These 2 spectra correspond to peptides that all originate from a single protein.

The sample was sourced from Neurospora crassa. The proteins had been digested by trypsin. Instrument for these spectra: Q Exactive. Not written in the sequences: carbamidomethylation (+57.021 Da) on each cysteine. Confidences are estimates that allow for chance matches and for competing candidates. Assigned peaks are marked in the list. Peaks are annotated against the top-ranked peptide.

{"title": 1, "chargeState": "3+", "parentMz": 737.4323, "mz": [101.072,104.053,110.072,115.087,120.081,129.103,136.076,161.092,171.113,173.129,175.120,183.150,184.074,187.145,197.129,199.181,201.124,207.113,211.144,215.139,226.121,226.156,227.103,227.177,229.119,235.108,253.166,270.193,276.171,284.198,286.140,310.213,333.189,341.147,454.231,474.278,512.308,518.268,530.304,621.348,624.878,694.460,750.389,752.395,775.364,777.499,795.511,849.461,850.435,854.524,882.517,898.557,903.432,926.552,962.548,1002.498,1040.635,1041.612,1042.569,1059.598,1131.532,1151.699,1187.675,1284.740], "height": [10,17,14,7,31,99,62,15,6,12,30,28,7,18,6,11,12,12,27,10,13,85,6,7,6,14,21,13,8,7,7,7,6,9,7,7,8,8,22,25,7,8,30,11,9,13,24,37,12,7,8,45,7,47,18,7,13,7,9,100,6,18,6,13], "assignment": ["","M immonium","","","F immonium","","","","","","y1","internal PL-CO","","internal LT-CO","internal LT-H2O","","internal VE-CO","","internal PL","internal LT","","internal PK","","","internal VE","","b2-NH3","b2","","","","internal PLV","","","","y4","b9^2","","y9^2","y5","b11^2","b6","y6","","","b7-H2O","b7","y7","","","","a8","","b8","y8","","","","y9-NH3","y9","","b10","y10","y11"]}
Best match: LRPLTLTMPKPLVEFGNKR
ID confidence: secure, 99%

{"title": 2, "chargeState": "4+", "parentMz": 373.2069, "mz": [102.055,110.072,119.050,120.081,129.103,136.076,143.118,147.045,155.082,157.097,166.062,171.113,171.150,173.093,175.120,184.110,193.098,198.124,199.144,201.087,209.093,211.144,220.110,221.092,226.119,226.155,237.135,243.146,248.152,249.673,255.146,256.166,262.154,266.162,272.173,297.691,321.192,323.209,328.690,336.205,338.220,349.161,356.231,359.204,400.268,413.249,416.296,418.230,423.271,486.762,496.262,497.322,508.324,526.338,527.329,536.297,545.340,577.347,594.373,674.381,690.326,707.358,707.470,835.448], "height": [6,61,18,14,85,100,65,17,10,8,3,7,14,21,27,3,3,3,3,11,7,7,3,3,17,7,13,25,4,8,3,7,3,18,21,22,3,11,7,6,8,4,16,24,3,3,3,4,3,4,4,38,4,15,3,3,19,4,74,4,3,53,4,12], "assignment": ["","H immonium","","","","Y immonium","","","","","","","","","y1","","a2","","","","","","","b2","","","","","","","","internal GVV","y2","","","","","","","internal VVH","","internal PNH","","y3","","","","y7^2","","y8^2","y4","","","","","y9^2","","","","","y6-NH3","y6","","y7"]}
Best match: YGVVVHKPNHPSR
ID confidence: secure, 99%

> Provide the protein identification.
Mannose-1-phosphate guanyltransferase (mpg-1, Q7RVR8).

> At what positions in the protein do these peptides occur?
LRPLTLTMPKPLVEFGNKR (14-32), YGVVVHKPNHPSR (144-156).

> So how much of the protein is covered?
They cover 32 of 364 residues (9%).